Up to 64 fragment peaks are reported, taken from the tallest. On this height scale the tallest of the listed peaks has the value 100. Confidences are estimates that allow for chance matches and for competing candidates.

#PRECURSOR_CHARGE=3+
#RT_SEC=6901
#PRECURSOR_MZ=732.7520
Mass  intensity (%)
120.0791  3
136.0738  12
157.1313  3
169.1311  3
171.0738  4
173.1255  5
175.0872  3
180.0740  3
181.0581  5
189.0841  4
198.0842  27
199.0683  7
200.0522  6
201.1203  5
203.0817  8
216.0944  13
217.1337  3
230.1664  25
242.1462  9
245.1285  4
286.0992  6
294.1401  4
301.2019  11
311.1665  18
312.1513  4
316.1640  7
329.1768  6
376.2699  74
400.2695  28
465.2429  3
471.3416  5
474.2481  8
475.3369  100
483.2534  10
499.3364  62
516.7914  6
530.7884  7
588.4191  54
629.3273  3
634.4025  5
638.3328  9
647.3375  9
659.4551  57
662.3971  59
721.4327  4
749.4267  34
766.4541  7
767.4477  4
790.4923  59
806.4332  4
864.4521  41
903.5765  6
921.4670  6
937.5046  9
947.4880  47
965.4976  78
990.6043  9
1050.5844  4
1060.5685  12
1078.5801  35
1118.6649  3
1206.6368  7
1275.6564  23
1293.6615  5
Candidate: [TMT6plex]-AVVYSN[Deamidated]TIQSIMAIVK[TMT6plex]
Match confidence: 99%
Mods: a TMT 6/10/11-plex tag on the N-terminus, deamidation on N6 and a TMT 6/10/11-plex tag on K16
Molecular formula: C94[13C]8H172N20[15N]2O28S
Precursor error: -13.6 ppm
Intensity explained: 88%
Protein: Guanine nucleotide-binding protein G(i) subunit alpha-2 (Gnai2, P08752)
Organism: Mus musculus
Observed mass: 2195.234 Da
Labelled peaks: 136.0738 imm Y, 173.1255 int SI-CO, 175.0872 int MA-CO, 198.0842 int QS-H2O, 201.1203 int SI, 203.0817 int MA, 216.0944 int QS, 217.1337 int IM-CO, 230.1664 intact tag, 242.1462 int IQ, 245.1285 int IM, 301.2019 b1, 311.1665 int IQS-H2O, 316.1640 int IMA, 329.1768 int IQS, 376.2699 y1, 400.2695 b2, 471.3416 a3, 475.3369 y2, 499.3364 b3, 588.4191 y3, 634.4025 a4, 659.4551 y4, 662.3971 b4, 721.4327 a5, 749.4267 b5, 790.4923 y5, 864.4521 b6, 903.5765 y6, 937.5046 a7, 947.4880 b7-H2O, 965.4976 b7, 990.6043 y7, 1050.5844 a8, 1060.5685 b8-H2O, 1078.5801 b8, 1118.6649 y8, 1206.6368 b9, 1275.6564 b10-H2O, 1293.6615 b10

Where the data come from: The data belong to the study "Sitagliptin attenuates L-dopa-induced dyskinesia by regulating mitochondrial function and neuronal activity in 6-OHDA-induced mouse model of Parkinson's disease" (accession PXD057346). Species of origin: Mus musculus. The sample: run type: fraction series; material: striatum; mixed conditions: vehicle + L-dopa and sitagliptin + L-dopa; fraction: fraction 01. The digest was prepared with trypsin. Recorded with HCD fragmentation (instrument: Orbitrap Exploris 240).